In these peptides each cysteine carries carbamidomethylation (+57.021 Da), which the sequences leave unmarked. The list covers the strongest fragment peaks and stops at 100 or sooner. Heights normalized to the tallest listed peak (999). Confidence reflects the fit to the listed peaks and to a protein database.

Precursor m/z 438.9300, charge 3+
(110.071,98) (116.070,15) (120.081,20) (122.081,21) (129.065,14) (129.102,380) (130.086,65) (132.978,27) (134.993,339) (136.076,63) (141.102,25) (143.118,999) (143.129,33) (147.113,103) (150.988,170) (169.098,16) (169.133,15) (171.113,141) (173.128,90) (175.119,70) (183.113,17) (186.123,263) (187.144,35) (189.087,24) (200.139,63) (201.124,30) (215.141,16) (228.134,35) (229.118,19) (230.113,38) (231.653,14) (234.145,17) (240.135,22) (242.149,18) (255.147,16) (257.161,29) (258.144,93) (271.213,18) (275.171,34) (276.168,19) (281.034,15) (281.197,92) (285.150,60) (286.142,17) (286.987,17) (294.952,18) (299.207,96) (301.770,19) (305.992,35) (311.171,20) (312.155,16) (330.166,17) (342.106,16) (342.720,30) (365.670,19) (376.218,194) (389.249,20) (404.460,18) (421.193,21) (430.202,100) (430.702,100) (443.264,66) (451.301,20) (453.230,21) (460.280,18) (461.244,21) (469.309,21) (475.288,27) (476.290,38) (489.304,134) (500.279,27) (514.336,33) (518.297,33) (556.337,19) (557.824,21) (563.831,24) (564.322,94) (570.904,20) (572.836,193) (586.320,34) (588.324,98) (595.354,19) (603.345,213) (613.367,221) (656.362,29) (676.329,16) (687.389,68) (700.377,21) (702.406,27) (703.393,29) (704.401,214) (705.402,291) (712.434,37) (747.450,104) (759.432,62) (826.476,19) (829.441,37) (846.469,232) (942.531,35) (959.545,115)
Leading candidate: GIGKISGVNLTQK
Confidence: 99%
Competing matches: nothing close
Precursor error: +1.1 ppm
Cleavages seen: 11 of 12
Taxon: Homo sapiens
Neutral mass: 1313.768 Da
Residues the ladder does not order: G1-I2
Assignments: y1-H2O (129.102) | y1-NH3 (130.086) | a2 (143.118) | y1 (147.113) | b2 (171.113) | internal IS-CO (173.128) | internal IS-H2O (183.113) | internal GK (186.123) | internal LT-CO (187.144) | a3 (200.139) | internal IS (201.124) | internal LT (215.141) | b3 (228.134) | internal TQ (230.113) | y2-H2O (257.161) | y2-NH3 (258.144) | y2 (275.171) | internal IGK (299.207) | y3 (376.218) | b5-H2O (451.301) | b5 (469.309) | y4 (489.304) | y11-H2O(2+) (563.831) | y11-NH3(2+) (564.322) | y11(2+) (572.836) | y5-NH3 (586.320) | b7-H2O (595.354) | y5 (603.345) | b7 (613.367) | b8 (712.434) | y7 (759.432) | b9 (826.476) | y8-NH3 (829.441) | y8 (846.469) | y9-NH3 (942.531) | y9 (959.545)

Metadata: Derived from Homo sapiens. For digestion, trypsin was used. These are HCD spectra.